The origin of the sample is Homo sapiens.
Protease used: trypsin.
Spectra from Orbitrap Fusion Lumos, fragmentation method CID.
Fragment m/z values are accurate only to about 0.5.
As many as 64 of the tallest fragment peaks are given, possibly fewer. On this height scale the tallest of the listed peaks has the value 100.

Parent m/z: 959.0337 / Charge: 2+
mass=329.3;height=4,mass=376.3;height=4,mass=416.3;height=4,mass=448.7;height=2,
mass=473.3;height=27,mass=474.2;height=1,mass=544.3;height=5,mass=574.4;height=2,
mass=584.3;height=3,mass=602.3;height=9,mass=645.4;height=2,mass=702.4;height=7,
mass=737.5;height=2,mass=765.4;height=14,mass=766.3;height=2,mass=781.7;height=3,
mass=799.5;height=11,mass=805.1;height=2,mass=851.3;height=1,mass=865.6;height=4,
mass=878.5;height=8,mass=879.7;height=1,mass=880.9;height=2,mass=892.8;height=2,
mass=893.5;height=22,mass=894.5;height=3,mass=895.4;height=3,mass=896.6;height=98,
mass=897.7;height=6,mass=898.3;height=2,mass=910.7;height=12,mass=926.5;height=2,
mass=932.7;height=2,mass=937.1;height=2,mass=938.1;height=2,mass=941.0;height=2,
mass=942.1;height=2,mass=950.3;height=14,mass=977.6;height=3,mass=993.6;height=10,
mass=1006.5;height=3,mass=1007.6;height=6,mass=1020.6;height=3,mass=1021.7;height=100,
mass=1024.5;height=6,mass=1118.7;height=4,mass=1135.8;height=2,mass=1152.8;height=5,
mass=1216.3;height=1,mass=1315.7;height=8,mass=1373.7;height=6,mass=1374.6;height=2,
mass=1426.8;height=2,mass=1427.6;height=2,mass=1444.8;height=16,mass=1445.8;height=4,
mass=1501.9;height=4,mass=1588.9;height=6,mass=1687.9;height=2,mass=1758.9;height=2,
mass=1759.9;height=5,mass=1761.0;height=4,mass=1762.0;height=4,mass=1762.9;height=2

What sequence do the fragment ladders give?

In neutral form, the 2+ precursor at m/z 959.0337 has a mass of 1916.053 Da.

y series, read from the C-terminus, beginning at water plus a proton (19.018):
y1 376.3: +357.3 = K(+229.16)
y2 473.3: +97.0 = P
y3 544.3: +71.0 = A
y4 645.4: +101.1 = T
y5 702.4: +57.0 = G
y6 799.5: +97.1 = P
y7 896.6: +97.1 = P
y8 1024.5: +127.9 = Q
y10 1315.7: +291.2 = possibly C(+57.02) + M, or Q + Y (order not shown)
y11 1501.9: +186.2 = W
y12 1588.9: +87.0 = S
Intact peptide (MH+) less the final y ion: 328.2 = V with the terminal +229.16

Series: b; read from: N-terminus; start: a proton (1.007):
b1 329.3: +328.3 = V with the terminal +229.16
b2 416.3: +87.0 = S
b3 602.3: +186.0 = W
b4 765.4: +163.1 = Y
b5 893.5: +128.1 = Q
b6 1021.7: +128.2 = Q
b7 1118.7: +97.0 = P
b? 1373.7: +255.0 = possibly R + V (order not shown)
b? 1444.8: +71.1 = A
MH+ minus water minus the last b ion: 454.2 = possibly K(+229.16) + P (order not shown)

(tmt)-VSWYQQPPGTAPK(tmt) is the matched peptide, and its calculated mass is 1916.056 Da.

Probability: 0.99
Peak labels: 1021.7 (b6), 896.6 (y7), 473.3 (y2), 893.5 (b5), 1444.8 (b11), 950.3 (p-H2O++), 765.4 (b4), 799.5 (y6), 993.6 (a6), 602.3 (b3), 1315.7 (y10), 878.5 (y7-H2O), 702.4 (y5), 897.7 (y7 isotope), 1588.9 (y12), 1007.6 (y8-NH3), 1373.7 (b10), 1024.5 (y8), 544.3 (y3), 416.3 (b2), 1445.8 (b11 isotope), 865.6 (a5), 1118.7 (b7), 1501.9 (y11), 329.3 (b1), 376.3 (y1), 1006.5 (y8-H2O), 584.3 (b3-H2O), 894.5 (b5 isotope), 645.4 (y4), 574.4 (a3), 766.3 (b4 isotope), 1426.8 (b11-H2O), 448.7 (y7++), 1374.6 (b10 isotope), 879.7 (y7-H2O isotope), 474.2 (y2 isotope)